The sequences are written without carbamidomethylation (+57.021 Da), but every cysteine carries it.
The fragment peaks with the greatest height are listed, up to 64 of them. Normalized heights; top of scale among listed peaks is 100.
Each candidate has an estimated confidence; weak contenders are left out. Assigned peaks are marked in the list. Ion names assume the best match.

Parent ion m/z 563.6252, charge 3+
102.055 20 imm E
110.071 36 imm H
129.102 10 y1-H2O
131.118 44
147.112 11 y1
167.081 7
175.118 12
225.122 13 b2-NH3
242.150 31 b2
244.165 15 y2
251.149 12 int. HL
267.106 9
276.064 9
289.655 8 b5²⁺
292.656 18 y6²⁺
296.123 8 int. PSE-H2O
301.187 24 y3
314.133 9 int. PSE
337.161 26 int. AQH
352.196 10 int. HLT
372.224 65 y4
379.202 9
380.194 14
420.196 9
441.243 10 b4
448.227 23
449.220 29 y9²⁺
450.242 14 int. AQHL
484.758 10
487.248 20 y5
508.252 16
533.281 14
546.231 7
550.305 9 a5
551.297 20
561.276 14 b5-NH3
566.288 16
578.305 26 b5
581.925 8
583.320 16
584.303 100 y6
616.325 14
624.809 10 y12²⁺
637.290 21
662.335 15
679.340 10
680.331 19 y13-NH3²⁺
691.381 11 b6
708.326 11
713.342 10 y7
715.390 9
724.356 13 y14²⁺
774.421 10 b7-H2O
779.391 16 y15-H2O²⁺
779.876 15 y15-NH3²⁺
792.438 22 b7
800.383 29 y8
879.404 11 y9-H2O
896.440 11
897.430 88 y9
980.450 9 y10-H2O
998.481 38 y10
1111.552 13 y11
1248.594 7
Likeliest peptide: LQAQHLTPSEPN[Deamidated]AGPK
Match confidence: near certain, 99%
Chemical formula: C73H117N21O25
Theoretical neutral mass: 1687.8529 Da
Intensity explained: 71%
Bonds covered: 13 of 15
Taxon: Saccharomyces cerevisiae
Order taken from the database: L1-Q2, A3-Q4

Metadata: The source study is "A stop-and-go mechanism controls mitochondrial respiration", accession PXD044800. Taxonomy: Saccharomyces cerevisiae. Sample conditions: material: mitochondria. The digestion used trypsin. The peptides were measured on Orbitrap Exploris 480.